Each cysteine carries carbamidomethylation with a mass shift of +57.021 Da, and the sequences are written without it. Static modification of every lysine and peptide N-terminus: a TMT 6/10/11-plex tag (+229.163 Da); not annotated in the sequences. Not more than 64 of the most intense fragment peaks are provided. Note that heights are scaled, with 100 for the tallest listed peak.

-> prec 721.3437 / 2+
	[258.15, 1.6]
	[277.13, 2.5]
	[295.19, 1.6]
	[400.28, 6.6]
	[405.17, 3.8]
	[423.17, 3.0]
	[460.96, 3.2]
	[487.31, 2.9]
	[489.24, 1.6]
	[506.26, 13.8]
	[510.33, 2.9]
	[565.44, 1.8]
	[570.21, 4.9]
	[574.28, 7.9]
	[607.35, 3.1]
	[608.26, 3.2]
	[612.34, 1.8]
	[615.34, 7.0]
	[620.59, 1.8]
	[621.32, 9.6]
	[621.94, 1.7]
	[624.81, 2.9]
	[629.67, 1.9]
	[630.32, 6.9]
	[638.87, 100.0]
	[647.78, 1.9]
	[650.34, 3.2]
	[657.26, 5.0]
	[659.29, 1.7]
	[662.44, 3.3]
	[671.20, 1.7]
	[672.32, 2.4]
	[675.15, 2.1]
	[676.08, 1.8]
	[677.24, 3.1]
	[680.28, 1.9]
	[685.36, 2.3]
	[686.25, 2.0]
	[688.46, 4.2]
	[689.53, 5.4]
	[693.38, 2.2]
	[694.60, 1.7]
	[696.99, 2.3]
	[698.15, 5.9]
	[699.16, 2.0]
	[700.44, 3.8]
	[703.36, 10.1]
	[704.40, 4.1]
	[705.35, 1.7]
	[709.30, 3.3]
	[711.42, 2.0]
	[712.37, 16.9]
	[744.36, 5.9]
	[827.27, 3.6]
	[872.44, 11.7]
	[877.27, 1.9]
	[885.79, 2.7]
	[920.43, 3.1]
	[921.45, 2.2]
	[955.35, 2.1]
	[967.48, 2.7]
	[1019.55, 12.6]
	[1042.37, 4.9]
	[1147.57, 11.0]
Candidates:
* GISQEQM(ox)QEF	secure
PTMs: oxidation on M7 | Monoisotopic mass: 1440.6758 Da | Precursor error: -2.0 ppm | Matched intensity: 28% | Bonds covered: 7 of 9 | Observed mass: 1440.673 Da | Peptide ends: one end was not made by the enzyme
Marked peaks: 277.13 [y2-18] | 400.28 [b2] | 405.17 [y3-18] | 423.17 [y3] | 487.31 [b3] | 570.21 [y4] | 615.34 [b4] | 680.28 [y5-18] | 712.37 [p-18^2+] | 744.36 [b5] | 827.27 [y6] | 872.44 [b6] | 955.35 [y7] | 1019.55 [b7] | 1042.37 [y8] | 1147.57 [b8]

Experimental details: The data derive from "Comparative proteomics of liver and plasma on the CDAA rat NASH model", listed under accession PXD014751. Origin (species): Rattus norvegicus. enzyme=trypsin. Mass spectrometer: Orbitrap Fusion Lumos. Fragmentation method: CID. Expect fragment mass errors of up to 0.5 m/z.